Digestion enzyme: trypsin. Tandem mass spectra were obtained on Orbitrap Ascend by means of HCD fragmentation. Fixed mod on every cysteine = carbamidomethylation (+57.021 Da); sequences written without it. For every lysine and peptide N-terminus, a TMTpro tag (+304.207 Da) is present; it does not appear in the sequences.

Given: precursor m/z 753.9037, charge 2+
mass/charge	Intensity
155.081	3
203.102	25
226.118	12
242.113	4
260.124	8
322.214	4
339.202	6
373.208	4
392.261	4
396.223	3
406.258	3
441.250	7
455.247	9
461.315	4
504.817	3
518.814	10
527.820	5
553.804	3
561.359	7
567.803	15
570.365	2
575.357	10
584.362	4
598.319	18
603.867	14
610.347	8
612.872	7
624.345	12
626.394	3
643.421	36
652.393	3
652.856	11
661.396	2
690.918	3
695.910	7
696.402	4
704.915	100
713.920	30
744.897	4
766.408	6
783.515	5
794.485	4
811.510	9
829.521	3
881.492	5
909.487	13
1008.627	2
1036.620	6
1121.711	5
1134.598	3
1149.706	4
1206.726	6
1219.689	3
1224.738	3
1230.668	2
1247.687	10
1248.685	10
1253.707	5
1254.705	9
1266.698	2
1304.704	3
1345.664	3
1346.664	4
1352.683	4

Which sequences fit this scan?
- RLS[Phospho]PAPQLGPS - 0.99

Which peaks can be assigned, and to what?
* 704.915 = prec-H3PO4 2+
* 643.421 = b3-H3PO4
* 203.102 = y2
* 598.319 = y6
* 567.803 = b7 2+
* 603.867 = b9-H3PO4 2+
* 909.487 = b5
* 624.345 = b8 2+
* 226.118 = internal PQ
* 652.856 = b9 2+
* 1248.685 = b8 13C
* 1247.687 = b8
* 518.814 = b7-H3PO4 2+
* 575.357 = b8-H3PO4 2+
* 455.247 = b5 2+
* 811.510 = b5-H3PO4
* 260.124 = y3
* 1206.726 = b9-H3PO4
* 339.202 = internal PQL
* 1036.620 = b7-H3PO4
* 766.408 = y8
* 881.492 = a5
* 242.113 = y3-H2O
* 461.315 = b1
* 1149.706 = b8-H3PO4
* 744.897 = prec-H2O 2+
* 373.208 = y4
* 155.081 = internal GP
* 396.223 = internal PQLG
* 406.258 = b5-H3PO4 2+
* 652.393 = b10-H3PO4 2+
* 1304.704 = b9
* 1134.598 = b7
* 1219.689 = a8